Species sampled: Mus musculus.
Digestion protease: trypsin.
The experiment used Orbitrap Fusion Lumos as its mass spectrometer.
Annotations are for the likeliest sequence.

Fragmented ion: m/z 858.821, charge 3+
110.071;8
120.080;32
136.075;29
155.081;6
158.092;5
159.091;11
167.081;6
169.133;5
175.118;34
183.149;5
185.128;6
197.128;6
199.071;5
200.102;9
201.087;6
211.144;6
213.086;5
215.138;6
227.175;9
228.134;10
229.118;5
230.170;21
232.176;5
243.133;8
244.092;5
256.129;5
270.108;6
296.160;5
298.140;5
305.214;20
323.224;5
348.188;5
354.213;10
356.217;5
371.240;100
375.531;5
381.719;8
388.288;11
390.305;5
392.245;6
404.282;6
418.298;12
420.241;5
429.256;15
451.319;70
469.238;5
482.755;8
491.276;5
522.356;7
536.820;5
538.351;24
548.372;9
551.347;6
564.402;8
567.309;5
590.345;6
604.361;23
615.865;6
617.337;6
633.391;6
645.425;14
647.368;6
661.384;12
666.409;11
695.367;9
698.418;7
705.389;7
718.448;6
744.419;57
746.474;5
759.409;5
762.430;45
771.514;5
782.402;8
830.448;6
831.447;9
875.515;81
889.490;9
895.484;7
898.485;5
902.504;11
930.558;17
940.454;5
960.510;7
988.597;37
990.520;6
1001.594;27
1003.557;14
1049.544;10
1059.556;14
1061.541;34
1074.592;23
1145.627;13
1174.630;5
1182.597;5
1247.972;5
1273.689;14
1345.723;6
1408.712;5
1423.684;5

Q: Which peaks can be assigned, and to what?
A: y1+ +R 175.118, y3+ +PV 371.240, y6+ +LVD 698.418, y8+ +GF 902.504, y9+ +T 1003.557, y10+ +A 1074.592, y11+ +A 1145.627, y12+ +Q 1273.689, b3+ +(tmtpro)-PST 590.345, b4+ +A 661.384, b5+ +T 762.430, b6+ +L 875.515, b7+ +L 988.597, y1-NH3+ 158.092, y3-NH3+ 354.213, y4-NH3+ 469.238, b5-H2O+ 744.419, a4+ 633.391, internal PV-CO 169.133, internal PV 197.128, internal AQ 200.102, internal EA 201.087, internal DP 213.086, internal TL 215.138, internal LL 227.175, internal LE 243.133, internal LLE 356.217, F immonium 120.080, tag ion 305.214

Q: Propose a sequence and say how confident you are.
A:
1. (tmtpro)-PSTATLLLEAQAATGFLVDPVR (99%)

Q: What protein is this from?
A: Plectin (Plec, Q9QXS1), residues 3526 to 3547.

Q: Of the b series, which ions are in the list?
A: b3, b4, b5, b6 and b7.